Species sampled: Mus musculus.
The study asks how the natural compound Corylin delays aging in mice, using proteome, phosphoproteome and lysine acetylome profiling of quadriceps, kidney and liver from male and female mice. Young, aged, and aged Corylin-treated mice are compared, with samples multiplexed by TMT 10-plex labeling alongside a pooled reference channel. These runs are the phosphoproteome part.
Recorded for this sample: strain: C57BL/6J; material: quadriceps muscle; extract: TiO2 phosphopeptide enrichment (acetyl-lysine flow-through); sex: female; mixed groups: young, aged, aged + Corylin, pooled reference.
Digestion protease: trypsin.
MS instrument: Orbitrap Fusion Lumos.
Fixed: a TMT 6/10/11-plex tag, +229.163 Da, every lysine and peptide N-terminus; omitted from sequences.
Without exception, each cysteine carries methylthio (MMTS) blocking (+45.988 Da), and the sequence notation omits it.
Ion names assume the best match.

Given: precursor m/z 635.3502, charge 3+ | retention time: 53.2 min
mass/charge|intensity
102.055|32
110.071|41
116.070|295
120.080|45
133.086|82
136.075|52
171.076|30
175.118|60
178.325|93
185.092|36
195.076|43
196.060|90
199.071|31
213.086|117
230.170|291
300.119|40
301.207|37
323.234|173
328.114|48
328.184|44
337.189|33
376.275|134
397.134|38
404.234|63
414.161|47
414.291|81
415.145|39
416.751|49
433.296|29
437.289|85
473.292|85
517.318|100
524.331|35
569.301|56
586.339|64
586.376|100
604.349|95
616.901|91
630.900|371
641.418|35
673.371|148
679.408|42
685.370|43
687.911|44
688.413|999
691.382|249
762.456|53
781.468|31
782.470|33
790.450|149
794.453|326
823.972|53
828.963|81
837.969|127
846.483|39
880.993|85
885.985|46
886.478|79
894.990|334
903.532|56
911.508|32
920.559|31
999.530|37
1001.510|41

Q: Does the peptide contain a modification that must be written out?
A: Modifications to report: none.

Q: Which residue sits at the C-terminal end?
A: P = proline.

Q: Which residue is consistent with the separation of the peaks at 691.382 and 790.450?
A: The step is 99.068; valine (V) has residue mass 99.068 and matches it.

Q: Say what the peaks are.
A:
y1 +P: 116.070
y7: 1001.510
b2 +SS: 404.234
b3 +I: 517.318
b4 +S: 604.349
b5 +S: 691.382
b6 +V: 790.450
b7 +L: 903.532
b8^2+ +K: 630.900
b9^2+ +D: 688.413
b11^2+ +PD: 794.453
b12^2+ +S: 837.969
b13^2+ +N: 894.990
y2-NH3: 213.086
y3-NH3: 300.119
y4-H2O: 414.161
y4-NH3: 415.145
b4-H2O: 586.339
b5-H2O: 673.371
b9-H2O^2+: 679.408
b12-H2O^2+: 828.963
b13-H2O^2+: 885.985
b13-NH3^2+: 886.478
a6: 762.456
int. DPD: 328.114
int. KD: 473.292
int. LKD: 586.376
int. KDPD: 685.370
tag ion: 230.170

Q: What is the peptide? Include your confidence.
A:
1. SSISSVLKDPDSNP (0.99)

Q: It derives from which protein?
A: RNA-binding protein FXR1 (Fxr1, Q61584), residues 492 to 505 (not unique: other genes encoding it, 1).

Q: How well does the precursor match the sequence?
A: The calculated m/z equals 635.3507; accordingly, the error equals -0.9 ppm.

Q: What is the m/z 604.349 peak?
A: The identity of the m/z 604.349 peak is b4: the first 4 residues (SSIS), charge 1+.